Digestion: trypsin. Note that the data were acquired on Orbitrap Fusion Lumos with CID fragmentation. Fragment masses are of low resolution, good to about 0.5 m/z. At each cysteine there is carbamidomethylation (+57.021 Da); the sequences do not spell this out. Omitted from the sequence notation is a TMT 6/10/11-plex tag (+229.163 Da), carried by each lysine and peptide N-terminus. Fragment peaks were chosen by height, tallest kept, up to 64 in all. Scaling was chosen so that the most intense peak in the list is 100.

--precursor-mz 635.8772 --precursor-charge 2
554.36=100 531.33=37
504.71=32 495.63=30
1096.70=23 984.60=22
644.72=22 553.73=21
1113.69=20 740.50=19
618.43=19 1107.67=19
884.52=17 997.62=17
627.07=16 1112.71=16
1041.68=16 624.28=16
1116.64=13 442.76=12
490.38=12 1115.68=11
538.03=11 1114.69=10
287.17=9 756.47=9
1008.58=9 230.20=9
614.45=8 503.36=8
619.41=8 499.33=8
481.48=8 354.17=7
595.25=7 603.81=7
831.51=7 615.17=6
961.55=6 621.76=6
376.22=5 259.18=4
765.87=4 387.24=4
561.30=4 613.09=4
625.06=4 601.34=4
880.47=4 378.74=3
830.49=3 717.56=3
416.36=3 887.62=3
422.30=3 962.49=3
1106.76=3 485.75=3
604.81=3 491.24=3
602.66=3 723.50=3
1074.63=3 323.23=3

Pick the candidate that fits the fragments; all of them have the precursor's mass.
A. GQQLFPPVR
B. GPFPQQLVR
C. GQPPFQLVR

GPFPQQLVR, listed as B. The counts of b and y ions that match are 5 for A, 10 for B and 7 for C.

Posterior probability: 0.99
Annotation:
| m/z | ion |
|---|---|
| 259.18 | a1 |
| 287.17 | b1 |
| 387.24 | y3 |
| 503.36 | a3 |
| 531.33 | b3 |
| 627.07 | parent-H2O++ |
| 723.50 | y6-NH3 |
| 740.50 | y6 |
| 756.47 | b5 |
| 884.52 | b6 |
| 887.62 | y7 |
| 984.60 | y8 |
| 997.62 | b7 |
| 1096.70 | b8 |